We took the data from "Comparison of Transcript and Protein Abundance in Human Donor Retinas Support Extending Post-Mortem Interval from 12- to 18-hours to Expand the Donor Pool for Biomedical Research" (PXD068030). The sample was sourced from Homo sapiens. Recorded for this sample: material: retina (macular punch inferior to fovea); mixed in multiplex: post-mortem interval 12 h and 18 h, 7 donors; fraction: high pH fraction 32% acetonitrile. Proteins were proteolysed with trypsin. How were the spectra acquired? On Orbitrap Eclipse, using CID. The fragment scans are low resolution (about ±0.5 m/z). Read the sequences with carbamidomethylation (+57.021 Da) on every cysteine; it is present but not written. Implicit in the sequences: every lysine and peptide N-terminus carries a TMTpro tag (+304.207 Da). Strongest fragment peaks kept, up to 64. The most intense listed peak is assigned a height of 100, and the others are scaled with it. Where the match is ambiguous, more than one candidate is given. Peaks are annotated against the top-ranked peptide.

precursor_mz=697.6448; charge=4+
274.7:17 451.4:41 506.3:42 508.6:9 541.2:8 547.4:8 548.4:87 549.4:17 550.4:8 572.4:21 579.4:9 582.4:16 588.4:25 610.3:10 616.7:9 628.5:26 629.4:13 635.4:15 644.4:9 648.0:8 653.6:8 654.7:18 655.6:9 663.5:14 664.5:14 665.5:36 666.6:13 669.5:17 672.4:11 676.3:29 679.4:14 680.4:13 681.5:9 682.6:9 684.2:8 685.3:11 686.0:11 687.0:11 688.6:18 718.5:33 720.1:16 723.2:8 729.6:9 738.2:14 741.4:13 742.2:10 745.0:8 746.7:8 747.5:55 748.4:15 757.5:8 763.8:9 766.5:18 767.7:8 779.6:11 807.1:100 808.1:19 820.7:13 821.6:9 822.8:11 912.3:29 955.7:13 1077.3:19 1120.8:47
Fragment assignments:
  807.1 b11^2+
  548.4 y2
  1120.8 b17^2+
  451.4 y1
  912.3 b13^2+
  588.4 y8^2+
  1077.3 b16^2+
  766.5 y11^2+
  549.4 y2 13C
  635.4 y3
  663.5 b9-18^2+ or y15^3+
  955.7 b14^2+
  672.4 b9^2+
  723.2 y10^2+
  746.7 y4-18
Rank 1: YSVFVNELSLRPISNESPK
Reliability: very strong
Elemental formula: C114[13C]14H205N27[15N]4O37; Error: +1.3 ppm; Intensity explained: 39%; Cleavages seen: 8 of 18; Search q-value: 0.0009; Observed mass: 2786.550 Da